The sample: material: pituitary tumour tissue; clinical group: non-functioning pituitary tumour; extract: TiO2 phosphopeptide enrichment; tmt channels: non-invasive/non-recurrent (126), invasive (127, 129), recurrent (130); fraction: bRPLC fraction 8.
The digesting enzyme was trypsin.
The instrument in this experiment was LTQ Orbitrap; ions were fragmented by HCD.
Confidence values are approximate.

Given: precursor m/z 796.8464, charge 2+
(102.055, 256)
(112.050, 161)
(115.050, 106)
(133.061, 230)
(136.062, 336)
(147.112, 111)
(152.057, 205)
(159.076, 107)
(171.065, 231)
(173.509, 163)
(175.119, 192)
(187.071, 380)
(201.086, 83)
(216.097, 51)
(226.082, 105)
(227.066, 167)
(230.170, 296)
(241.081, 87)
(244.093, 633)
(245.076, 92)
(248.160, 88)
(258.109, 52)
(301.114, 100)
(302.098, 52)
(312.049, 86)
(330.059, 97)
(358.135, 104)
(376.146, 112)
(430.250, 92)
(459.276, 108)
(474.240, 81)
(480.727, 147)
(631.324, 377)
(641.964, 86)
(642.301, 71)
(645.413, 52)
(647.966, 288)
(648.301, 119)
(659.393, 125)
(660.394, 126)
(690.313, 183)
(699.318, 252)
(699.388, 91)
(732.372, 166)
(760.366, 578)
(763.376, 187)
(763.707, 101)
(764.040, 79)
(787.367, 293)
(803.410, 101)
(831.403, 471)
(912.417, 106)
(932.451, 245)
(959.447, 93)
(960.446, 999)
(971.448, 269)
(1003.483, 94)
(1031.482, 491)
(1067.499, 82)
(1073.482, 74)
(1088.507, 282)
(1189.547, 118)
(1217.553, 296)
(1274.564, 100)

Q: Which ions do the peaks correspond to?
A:
133.061  y1
376.146  y4
459.276  b2
631.324  b4
760.366  b5
831.403  b6
960.446  b7
1031.482  b8
1088.507  b9
1217.553  b10
1274.564  b11
115.050  y1-H2O
244.093  y2-H2O
245.076  y2-NH3
301.114  y3-H2O
302.098  y3-NH3
358.135  y4-H2O
732.372  a5
803.410  a6
932.451  a7
1003.483  a8
1189.547  a10
159.076  internal GE-CO
187.071  internal GE
201.086  internal EA
258.109  internal EAG
102.055  Imm-E
230.170  cleaved tag

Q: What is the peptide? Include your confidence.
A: [TMT6plex]-TQGDEAEAGEGGEN
Confidence: 0.99
Competing matches: none close

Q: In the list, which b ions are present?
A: b2, b4, b5, b6, b7, b8, b9, b10 and b11.